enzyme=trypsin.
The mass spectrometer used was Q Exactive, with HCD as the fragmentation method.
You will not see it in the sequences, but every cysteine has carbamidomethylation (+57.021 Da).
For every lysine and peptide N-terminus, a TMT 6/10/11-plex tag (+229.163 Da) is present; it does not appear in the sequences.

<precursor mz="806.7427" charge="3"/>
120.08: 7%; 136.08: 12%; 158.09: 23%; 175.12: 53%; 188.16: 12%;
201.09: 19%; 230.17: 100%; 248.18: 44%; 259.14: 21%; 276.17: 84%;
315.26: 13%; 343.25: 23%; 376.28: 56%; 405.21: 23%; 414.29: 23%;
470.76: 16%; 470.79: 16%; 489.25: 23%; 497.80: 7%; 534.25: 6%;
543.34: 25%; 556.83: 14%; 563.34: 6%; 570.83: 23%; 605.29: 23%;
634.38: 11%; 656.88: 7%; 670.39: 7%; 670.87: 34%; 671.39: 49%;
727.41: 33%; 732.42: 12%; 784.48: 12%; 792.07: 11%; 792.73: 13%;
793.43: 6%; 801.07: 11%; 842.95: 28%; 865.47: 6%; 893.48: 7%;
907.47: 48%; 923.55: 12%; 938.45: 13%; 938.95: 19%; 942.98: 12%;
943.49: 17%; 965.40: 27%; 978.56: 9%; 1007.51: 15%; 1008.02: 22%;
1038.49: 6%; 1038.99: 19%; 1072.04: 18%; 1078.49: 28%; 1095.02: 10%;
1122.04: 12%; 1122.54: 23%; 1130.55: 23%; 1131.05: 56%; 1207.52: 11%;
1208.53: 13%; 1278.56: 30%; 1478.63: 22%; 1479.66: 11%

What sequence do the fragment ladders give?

The precursor at m/z 806.7427 with charge 3+ has a neutral mass of 2417.206 Da.

y series | from C-terminus | start H2O + H+ (19.018):
y1 175.12: +156.10 = R
y2 276.17: +101.05 = T
y3 405.21: +129.04 = E
y4 534.25: +129.04 = E
y5 605.29: +71.04 = A
y? 965.40: +360.11 = residues not identified by this step
y? 1078.49: +113.09 = L/I
y? 1207.52: +129.03 = E
y? 1278.56: +71.04 = A
Spacing between the final y ion and MH+: 1139.65 = residues not identified by this step

b ions: N-terminus first, starting mass one proton (1.007):
b1 343.25: +342.24 = L/I with the terminal +229.16
b2 414.29: +71.04 = A
b3 543.34: +129.05 = E
b4 671.39: +128.05 = Q
b5 784.48: +113.09 = L/I

Between the cleavages of b 784.48 and y 1278.56, by the precursor mass: 356.18 = residues not identified by this step

What the steps support is LAEQL<gap 356.18>AEL<gap 360.11>AEETR; they leave the rest open. Leu and Ile weigh the same, so both are written L.

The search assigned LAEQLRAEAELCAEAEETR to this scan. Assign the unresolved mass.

RAE accounts for the 356.18 gap (calc. 356.181).
C(+57.02)AE accounts for the 360.11 gap (calc. 360.110).
Calculated mass 2417.206 Da; observed 2417.206 Da.

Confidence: 0.99
Marked peaks:
- y1, 175.12
- y2, 276.17
- y3, 405.21
- y4, 534.25
- y5, 605.29
- y8, 965.40
- y9, 1078.49
- y10, 1207.52
- y11, 1278.56
- y16^2, 938.45
- y18^2, 1038.49
- b1, 343.25
- b2, 414.29
- b3, 543.34
- b4, 671.39
- b5, 784.48
- b6^2, 470.79
- b8^2, 570.83
- b10^2, 670.87
- b11^2, 727.41
- b13^2, 842.95
- b14^2, 907.47
- b15^2, 942.98
- b16^2, 1007.51
- b17^2, 1072.04
- y1-NH3, 158.09
- y2-NH3, 259.14
- b6-NH3, 923.55
- b7-NH3^2, 497.80
- a1, 315.26
- precursor-NH3^3, 801.07
- int. AE, 201.09
- cleaved tag, 230.17
- y16^2 M+1, 938.95
- b15^2 M+1, 943.49
- b16^2 M+1, 1008.02
- y10 M+1, 1208.53